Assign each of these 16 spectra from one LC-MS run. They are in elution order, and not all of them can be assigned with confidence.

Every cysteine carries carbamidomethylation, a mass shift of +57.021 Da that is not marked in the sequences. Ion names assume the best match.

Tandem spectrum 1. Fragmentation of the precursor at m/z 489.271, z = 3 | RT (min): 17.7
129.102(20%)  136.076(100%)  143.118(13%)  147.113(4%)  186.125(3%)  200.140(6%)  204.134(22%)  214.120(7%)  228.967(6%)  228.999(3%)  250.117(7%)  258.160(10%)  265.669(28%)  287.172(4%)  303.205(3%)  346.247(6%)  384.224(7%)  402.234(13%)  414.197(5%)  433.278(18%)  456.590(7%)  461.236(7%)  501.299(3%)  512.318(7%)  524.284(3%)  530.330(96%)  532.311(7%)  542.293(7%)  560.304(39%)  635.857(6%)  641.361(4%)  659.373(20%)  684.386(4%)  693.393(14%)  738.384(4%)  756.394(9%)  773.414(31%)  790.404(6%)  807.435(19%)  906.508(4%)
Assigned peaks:
imm. Y	136.076
y(5)	530.330
b(6)	560.304
b(8)	773.414
y(5)^2+	265.669
y(1)-H2O	129.102
b(7)	659.373
y(7)	807.435
y(4)	433.278
y(6)	693.393
b(8)-NH3	756.394
b(5)	461.236
VN internal	214.120
y(5)-H2O	512.318
b(6)-H2O	542.293
PSGK[Methyl] internal	384.224
a(6)	532.311
y(7)-NH3	790.404
y(3)	346.247
GK[Methyl] internal	200.140
y(8)	906.508
y(1)	147.113
b(7)-H2O	641.361
SGK[Methyl] internal	287.172
VN-CO internal	186.125
Interpretation: KSTGSVVNYPSGK[Methyl]K
Match confidence: very likely, 85%
Also possible: none
Modifications: methylation on K13
Order taken from the database: K1-S5, G12-K13

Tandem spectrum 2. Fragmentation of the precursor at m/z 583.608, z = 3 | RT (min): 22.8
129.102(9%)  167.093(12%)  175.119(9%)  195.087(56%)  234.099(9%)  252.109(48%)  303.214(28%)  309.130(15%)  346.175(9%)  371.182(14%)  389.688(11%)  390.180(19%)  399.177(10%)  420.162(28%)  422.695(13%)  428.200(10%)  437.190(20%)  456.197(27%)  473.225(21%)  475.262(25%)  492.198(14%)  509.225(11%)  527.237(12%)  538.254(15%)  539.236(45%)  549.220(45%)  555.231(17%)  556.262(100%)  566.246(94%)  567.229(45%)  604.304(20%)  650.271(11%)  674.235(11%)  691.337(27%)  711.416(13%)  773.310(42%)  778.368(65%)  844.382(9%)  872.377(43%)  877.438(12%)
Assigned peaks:
y(7)	778.368
y(2)	303.214
y(6)	691.337
y(4)	475.262
y(5)	604.304
y(7)^2+	389.688
y(1)-H2O	129.102
b(4)^2+	234.099
y(6)^2+	346.175
Interpretation: VDN[Deamidated]HYEVISSEGDRK
Match confidence: likely, 65%
Also possible: VDN[Deamidated]HYEIVSSEGDRK - long shot, 20%
Two adjacent residues could be the other way round.

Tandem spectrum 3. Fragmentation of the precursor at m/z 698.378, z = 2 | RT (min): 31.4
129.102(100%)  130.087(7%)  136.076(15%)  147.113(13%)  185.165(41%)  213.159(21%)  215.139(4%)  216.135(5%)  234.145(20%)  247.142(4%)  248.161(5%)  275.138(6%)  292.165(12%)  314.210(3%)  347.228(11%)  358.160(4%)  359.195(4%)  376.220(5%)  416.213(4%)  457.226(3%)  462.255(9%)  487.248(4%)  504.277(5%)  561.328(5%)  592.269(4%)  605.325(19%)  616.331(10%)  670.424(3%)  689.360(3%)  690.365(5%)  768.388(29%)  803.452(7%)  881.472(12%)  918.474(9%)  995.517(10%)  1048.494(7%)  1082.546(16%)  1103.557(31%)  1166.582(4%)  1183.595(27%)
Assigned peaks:
y(1)-H2O	129.102
a(2)	185.165
y(6)	768.388
y(10)	1183.595
b(2)	213.159
y(5)	605.325
y(9)	1082.546
imm. Y	136.076
y(1)	147.113
y(7)	881.472
y(8)	995.517
y(1)-NH3	130.087
y(3)	376.220
y(4)	504.277
y(2)	248.161
LT internal	215.139
y(3)-NH3	359.195
y(4)-NH3	487.248
LTSN internal	416.213
b(3)	314.210
Interpretation: VLTSNLYTQQTK
Match confidence: near certain, 99%
Also possible: none
Modifications: none
Order taken from the database: V1-L2

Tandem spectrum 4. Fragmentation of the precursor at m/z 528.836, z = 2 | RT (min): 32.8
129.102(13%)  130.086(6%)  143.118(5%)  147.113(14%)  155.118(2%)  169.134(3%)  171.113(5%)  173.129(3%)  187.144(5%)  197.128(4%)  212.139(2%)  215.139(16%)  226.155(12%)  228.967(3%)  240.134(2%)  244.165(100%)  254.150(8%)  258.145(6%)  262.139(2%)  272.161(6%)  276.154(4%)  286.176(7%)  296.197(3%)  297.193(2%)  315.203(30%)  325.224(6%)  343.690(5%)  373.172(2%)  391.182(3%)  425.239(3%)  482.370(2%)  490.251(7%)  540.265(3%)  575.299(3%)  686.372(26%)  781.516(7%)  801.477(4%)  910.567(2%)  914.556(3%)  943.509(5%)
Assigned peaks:
y(1)	147.113
y(1)-H2O	129.102
b(7)	781.516
y(2)-H2O	258.145
y(1)-NH3	130.086
y(2)	276.154
y(7)	801.477
y(8)	914.556
y(5)	575.299
b(4)	482.370
b(8)	910.567
Interpretation: K[Methyl]LLLLGEEK
Match confidence: toss-up, 40%
Also possible: none

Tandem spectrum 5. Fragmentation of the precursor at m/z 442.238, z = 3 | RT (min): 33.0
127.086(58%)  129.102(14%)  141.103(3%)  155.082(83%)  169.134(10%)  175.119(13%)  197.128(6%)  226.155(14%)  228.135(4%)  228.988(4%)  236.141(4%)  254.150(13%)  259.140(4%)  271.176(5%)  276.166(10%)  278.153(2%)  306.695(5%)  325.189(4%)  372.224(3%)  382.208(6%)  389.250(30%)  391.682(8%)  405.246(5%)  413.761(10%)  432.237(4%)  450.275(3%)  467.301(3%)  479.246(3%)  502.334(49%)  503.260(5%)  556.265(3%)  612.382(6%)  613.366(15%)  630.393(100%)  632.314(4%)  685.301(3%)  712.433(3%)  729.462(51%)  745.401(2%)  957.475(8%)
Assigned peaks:
y(1)	175.119
y(8)	957.475
y(5)	632.314
y(3)	432.237
a(2)	141.103
y(8)^2+	479.246
y(6)	745.401
Interpretation: PAAKPDIEAWAR
Match confidence: likely, 70%
Also possible: none

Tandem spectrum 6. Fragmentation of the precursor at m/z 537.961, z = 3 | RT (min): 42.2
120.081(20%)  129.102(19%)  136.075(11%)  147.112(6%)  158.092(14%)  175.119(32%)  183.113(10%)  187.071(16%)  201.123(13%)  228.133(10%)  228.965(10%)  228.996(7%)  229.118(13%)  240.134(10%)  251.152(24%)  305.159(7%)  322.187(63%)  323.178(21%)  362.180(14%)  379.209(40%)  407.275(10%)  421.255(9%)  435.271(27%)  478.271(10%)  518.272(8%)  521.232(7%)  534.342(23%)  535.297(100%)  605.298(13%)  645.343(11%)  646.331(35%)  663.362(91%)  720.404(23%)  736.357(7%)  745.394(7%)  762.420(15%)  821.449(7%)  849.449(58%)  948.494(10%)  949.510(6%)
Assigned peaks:
y(5)	535.297
y(6)	663.362
b(3)	322.187
b(8)	849.449
y(3)	379.209
y(6)-NH3	646.331
y(1)	175.119
b(4)	435.271
b(2)	251.152
b(7)	720.404
b(5)	534.342
imm. F	120.081
EG internal	187.071
y(7)	762.420
y(3)-NH3	362.180
y(1)-NH3	158.092
VE internal	229.118
VE-CO internal	201.123
b(13)^2+	645.343
VQ internal	228.133
y(4)	478.271
y(9)	948.494
a(4)	407.275
HAIV internal	421.255
y(5)-NH3	518.272
a(8)	821.449
y(7)-NH3	745.394
y(2)-NH3	305.159
Interpretation: LHAIVEGEVQGVGFR as its M+1 isotope
Match confidence: near certain, 99%
Also possible: none
Modifications: none
Order taken from the database: L1-H2

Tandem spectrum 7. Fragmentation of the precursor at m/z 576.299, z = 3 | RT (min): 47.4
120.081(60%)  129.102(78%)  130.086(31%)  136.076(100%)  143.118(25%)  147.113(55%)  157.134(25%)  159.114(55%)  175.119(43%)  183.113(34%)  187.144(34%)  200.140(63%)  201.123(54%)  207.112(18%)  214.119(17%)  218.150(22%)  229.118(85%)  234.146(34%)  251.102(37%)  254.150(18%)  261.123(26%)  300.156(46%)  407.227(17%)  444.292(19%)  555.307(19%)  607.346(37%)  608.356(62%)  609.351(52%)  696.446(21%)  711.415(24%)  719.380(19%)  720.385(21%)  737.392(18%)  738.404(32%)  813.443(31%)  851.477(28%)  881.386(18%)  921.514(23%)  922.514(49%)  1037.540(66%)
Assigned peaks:
imm. Y	136.076
y(1)-H2O	129.102
a(2)	200.140
imm. F	120.081
y(1)	147.113
y(2)-NH3	201.123
y(1)-NH3	130.086
y(2)	218.150
y(6)-H2O	719.380
y(9)^2+	555.307
y(6)	737.392
Interpretation: NLQDFPKFNE[Methyl]VYAK
Match confidence: long shot, 25%
Also possible: NLQDFPK[Methyl]FNEVYAK - long shot, 10%
The site of the modification is ambiguous.

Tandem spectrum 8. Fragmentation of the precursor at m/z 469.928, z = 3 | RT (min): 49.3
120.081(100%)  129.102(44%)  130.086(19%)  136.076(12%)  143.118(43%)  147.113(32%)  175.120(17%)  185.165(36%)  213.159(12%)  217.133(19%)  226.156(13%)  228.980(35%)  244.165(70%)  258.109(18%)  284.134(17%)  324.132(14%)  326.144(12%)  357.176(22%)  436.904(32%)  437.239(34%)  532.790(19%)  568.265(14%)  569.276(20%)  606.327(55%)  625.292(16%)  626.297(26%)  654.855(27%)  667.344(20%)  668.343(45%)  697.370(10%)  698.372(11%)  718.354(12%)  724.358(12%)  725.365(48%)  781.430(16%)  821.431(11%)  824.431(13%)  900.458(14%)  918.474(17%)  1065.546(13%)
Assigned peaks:
imm. F	120.081
y(2)	244.165
y(10)^2+	606.327
y(1)-H2O	129.102
y(11)^3+ M+1	437.239
y(11)^3+	436.904
y(1)	147.113
y(11)^2+	654.855
y(9)^2+	532.790
y(1)-NH3	130.086
y(2)-H2O	226.156
PFMK[Methyl]AE internal	718.354
Interpretation: VPFMK[Methyl]AEISFPK
Match confidence: long shot, 25%
Also possible: VPFMKAE[Methyl]ISFPK - long shot, 10%
The site of the modification is ambiguous.

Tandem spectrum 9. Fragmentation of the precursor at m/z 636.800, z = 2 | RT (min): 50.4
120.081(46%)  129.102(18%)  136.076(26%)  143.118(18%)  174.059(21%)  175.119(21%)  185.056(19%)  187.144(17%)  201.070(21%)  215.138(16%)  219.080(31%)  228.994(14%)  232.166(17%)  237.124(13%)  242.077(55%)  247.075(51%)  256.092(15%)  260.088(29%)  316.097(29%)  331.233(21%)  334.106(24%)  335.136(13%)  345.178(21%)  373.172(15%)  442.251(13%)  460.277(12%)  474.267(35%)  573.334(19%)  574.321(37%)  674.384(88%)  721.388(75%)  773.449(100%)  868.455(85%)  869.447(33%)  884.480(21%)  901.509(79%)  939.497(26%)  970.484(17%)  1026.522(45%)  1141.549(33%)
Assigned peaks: nothing assigned
Interpretation: no reliable match

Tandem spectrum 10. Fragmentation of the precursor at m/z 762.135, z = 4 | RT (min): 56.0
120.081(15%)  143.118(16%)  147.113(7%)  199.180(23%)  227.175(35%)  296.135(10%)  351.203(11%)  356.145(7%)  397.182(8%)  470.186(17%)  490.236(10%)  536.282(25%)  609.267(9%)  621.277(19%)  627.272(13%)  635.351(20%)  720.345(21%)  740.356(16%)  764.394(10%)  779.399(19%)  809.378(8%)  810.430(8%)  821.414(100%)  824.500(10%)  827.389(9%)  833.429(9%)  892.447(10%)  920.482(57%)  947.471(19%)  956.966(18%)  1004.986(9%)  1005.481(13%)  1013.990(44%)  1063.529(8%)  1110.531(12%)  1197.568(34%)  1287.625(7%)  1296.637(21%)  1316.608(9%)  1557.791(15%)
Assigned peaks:
y(8)	821.414
y(9)	920.482
b(18)^2+	1013.990
b(22)-NH3^2+	1197.568
y(5)	536.282
y(6)	635.351
b(14)^2+	779.399
b(17)^2+	956.966
PEEN internal	470.186
b(7)	740.356
b(14)	1557.791
imm. F	120.081
b(6)	627.272
b(18)-NH3^2+	1005.481
y(3)	351.203
y(7)	764.394
b(16)^2+	892.447
b(3)	296.135
b(12)	1316.608
b(18)-H2O^2+	1004.986
b(8)	827.389
b(19)^2+	1063.529
b(4)	397.182
b(8)-H2O	809.378
PEE internal	356.145
y(1)	147.113
Interpretation: ASHTTEISFNEVK[Methyl]VPEENVVGEVGQGFK
Match confidence: likely, 80%
Also possible: ASHTTEISFNE[Methyl]VKVPEENVVGEVGQGFK - long shot, 5%
The site of the modification is ambiguous.

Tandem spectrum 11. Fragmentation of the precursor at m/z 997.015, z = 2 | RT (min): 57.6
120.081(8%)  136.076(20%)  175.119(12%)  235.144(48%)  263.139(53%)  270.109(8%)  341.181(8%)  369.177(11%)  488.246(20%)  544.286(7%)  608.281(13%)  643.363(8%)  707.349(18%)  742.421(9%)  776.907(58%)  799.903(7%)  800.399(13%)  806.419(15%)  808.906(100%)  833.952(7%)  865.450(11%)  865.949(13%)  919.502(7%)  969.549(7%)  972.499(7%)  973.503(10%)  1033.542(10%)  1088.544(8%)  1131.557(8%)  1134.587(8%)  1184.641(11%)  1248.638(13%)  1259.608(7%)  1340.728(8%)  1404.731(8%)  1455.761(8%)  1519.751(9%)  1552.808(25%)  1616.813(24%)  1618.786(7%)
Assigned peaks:
y(15)^2+	808.906
y(15)-CH4SO^2+	776.907
b(2)	263.139
a(2)	235.144
y(15)-CH4SO	1552.808
y(15)	1616.813
imm. Y	136.076
y(6)	707.349
y(7)	806.419
y(5)	608.281
y(16)^2+ M+1	865.949
y(15)-NH3^2+	800.399
y(11)	1248.638
y(1)	175.119
y(16)^2+	865.450
y(11)-CH4SO	1184.641
PN[Deamidated]GV internal	369.177
y(9)	1033.542
y(7)-CH4SO	742.421
y(14)	1519.751
PN[Deamidated]G internal	270.109
y(10)	1134.587
y(13)	1404.731
y(14)-CH4SO	1455.761
y(13)-CH4SO	1340.728
y(5)-CH4SO	544.286
y(15)-H2O^2+	799.903
y(8)	919.502
y(9)-CH4SO	969.549
Interpretation: YVLPN[Deamidated]GVNTNIVVTM[Oxidation]NAR as its M+1 isotope
Match confidence: very likely, 90%
Also possible: none
Modifications: deamidation on N5 and oxidation on M15
Order taken from the database: Y1-V2, G6-V7, T14-A17

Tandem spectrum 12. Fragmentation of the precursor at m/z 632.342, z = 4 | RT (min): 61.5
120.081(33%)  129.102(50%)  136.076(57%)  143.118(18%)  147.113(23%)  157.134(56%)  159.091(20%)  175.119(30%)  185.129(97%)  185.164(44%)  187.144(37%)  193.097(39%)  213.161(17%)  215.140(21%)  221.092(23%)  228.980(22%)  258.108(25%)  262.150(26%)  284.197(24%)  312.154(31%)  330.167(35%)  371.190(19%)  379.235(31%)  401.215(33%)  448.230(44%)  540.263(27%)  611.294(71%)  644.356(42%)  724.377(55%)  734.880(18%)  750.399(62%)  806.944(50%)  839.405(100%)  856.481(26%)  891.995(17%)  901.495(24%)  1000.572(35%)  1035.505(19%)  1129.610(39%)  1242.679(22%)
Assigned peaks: nothing assigned
Interpretation: unassigned

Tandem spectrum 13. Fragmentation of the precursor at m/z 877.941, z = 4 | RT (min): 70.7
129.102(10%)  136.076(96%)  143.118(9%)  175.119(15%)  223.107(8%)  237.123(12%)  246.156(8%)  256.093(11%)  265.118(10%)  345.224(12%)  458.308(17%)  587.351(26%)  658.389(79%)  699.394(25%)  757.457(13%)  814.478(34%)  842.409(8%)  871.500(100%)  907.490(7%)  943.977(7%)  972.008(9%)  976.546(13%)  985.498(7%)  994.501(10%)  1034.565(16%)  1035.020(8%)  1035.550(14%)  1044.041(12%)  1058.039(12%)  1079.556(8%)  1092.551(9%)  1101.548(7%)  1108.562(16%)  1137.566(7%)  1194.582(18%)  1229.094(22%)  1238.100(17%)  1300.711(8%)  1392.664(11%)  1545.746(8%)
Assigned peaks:
imm. Y	136.076
b(23)-H2O^2+	1229.094
b(22)^2+	1194.582
b(23)^2+	1238.100
b(20)^2+	1108.562
b(19)^2+	1044.041
b(3)-H2O	256.093
y(1)-H2O	129.102
b(18)^2+	994.501
b(14)	1545.746
b(19)-H2O^2+	1035.020
b(18)-H2O^2+	985.498
b(17)^2+	943.977
Interpretation: ASDPETEAKFQELVK[Methyl]QATVEGDSYGGVAEIVVK
Match confidence: long shot, 25%
Also possible: ASDPETEAK[Methyl]FQELVKQATVEGDSYGGVAEIVVK - long shot, 5%
The site of the modification is ambiguous.

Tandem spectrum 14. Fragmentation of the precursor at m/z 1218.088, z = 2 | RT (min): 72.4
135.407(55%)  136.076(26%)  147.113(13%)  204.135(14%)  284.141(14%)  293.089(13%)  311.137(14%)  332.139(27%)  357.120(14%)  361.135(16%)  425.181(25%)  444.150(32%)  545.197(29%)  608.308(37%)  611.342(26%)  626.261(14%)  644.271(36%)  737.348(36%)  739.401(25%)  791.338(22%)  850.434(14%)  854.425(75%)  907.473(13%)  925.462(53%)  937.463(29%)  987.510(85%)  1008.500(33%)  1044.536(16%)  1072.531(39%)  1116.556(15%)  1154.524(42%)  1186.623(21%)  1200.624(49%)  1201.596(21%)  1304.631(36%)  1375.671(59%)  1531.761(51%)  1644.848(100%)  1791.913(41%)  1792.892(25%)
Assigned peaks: nothing assigned
Interpretation: unidentified

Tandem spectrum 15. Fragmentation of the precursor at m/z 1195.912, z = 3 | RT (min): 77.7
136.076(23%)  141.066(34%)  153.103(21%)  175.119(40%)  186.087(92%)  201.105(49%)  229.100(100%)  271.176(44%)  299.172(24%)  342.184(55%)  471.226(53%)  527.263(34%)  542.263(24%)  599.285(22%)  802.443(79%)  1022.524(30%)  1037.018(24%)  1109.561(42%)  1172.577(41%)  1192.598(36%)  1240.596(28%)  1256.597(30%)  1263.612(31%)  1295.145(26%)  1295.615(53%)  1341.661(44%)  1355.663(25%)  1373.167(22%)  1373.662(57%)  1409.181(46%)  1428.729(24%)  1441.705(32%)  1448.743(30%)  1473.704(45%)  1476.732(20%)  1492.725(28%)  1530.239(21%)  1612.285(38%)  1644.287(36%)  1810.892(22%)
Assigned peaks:
b(3)	186.087
y(8)	802.443
LPM internal	342.184
b(14)-H2O	1295.615
PMIE internal	471.226
a(4)	271.176
y(11)	1109.561
y(1)	175.119
b(6)	527.263
b(13)	1256.597
y(10)	1022.524
y(12)	1240.596
PMIEA internal	542.263
b(4)	299.172
imm. Y	136.076
PMIEAG internal	599.285
y(14)	1476.732
Interpretation: GGALPMIEAGVMEGVDYVFGLHVMSGYPSGTLATR as its M+3 isotope
Match confidence: very likely, 90%
Also possible: none
Modifications: none
Order taken from the database: G1-A3, P5-M6, I7-E13, G14-L21, H22-V23, G26-Y27, P28-T34

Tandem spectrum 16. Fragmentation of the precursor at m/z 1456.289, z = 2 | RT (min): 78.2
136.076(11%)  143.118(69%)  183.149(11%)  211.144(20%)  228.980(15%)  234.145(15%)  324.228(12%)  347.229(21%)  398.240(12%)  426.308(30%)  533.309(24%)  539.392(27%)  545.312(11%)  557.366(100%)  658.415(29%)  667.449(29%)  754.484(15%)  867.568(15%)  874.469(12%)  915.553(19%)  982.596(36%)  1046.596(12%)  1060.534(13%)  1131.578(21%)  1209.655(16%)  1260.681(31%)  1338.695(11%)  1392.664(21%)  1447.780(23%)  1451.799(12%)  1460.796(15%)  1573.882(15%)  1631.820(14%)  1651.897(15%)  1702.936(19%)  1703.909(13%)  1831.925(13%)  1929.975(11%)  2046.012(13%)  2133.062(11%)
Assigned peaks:
y(5)	557.366
b(9)	982.596
b(11)	1260.681
b(4)	426.308
y(6)	658.415
b(6)	667.449
b(5)	539.392
prec-NH3^2+	1447.780
y(3)	347.229
PL internal	211.144
y(9)	915.553
b(15)	1702.936
y(11)	1209.655
y(15)	1651.897
b(13)	1460.796
b(8)	867.568
b(7)	754.484
b(14)	1573.882
y(2)	234.145
y(10)	1046.596
y(13)	1451.799
PLL internal	324.228
imm. Y	136.076
y(17)	1929.975
PL-CO internal	183.149
y(12)	1338.695
Interpretation: AIK[Methyl]VLQSIDYDSLLEYMGSLTPLLSK
Match confidence: very likely, 85%
Also possible: none
Modifications: methylation on K3
Order taken from the database: A1-V4, Y10-D11, S12-L13, G18-L20, P22-L23, S25-K26

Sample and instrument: Sample details: organism: Metallosphaera javensis; material: whole cells; treatment: none (host monoculture). The digest was prepared with trypsin. Instrument used: Orbitrap Exploris 480. Fragmentation used: HCD.